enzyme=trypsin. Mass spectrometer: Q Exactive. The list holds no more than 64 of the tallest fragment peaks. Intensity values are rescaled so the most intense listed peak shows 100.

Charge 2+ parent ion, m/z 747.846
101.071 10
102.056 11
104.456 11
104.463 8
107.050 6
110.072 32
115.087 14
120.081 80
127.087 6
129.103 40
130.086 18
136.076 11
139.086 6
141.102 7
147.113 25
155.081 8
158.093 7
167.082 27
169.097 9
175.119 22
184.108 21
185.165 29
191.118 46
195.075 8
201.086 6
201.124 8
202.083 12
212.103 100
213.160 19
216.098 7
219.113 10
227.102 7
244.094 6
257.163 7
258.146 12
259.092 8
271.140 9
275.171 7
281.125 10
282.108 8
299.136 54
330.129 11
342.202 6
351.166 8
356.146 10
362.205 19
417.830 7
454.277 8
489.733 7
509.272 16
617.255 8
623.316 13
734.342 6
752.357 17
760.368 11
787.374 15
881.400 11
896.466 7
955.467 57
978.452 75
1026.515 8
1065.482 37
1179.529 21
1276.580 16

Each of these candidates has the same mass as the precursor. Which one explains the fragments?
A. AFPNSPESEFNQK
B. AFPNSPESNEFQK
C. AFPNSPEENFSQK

Final answer: C, AFPNSPEENFSQK.

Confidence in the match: 0.99
Peak identities:
101.071 → immonium Q
102.056 → immonium E
120.081 → immonium F
129.103 → y1-H2O
130.086 → y1-NH3
147.113 → y1
191.118 → a2
219.113 → b2
257.163 → y2-H2O
258.146 → y2-NH3
275.171 → y2
281.125 → PNS-H2O internal
299.136 → PNS internal
356.146 → PEE internal
362.205 → y3
489.733 → y8 2+
509.272 → y4
617.255 → PEENF internal
623.316 → y5
734.342 → y6-H2O
752.357 → y6
881.400 → y7
978.452 → y8
1065.482 → y9
1179.529 → y10
1276.580 → y11